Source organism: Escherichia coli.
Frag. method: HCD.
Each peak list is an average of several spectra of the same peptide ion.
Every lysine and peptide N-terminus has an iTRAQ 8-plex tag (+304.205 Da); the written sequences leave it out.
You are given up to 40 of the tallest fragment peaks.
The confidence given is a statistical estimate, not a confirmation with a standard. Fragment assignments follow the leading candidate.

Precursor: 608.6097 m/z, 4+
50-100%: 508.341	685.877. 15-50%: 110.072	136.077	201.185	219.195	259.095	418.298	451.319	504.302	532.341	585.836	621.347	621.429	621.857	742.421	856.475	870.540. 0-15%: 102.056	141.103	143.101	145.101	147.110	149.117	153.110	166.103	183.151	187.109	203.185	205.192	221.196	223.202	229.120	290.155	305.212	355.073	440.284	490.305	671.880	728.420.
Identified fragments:
451.319: y1
508.341: y2
621.429: y3
418.298: b1
532.341: b2
870.540: b6
504.302: b7(2+)
585.836: b8(2+)
621.347: b9(2+)
685.877: b10(2+)
742.421: b11(2+)
856.475: b13(2+)
229.120: int. ID
102.056: E immonium
110.072: H immonium
136.077: Y immonium
305.212: tag ion
621.857: b9(2+) isotope
Top hit: INPGLAHYAEIIDVLGK
Estimated confidence: near certain
PTMs: only the fixed ones; Theoretical neutral mass: 2430.4096 Da; From protein: ATP-dependent dethiobiotin synthetase BioD 2 (bioD2, P0A6E9); Protein positions: 174-190; Taxon: Escherichia coli; Residues whose order the peaks leave open: P3-A6, I12-D13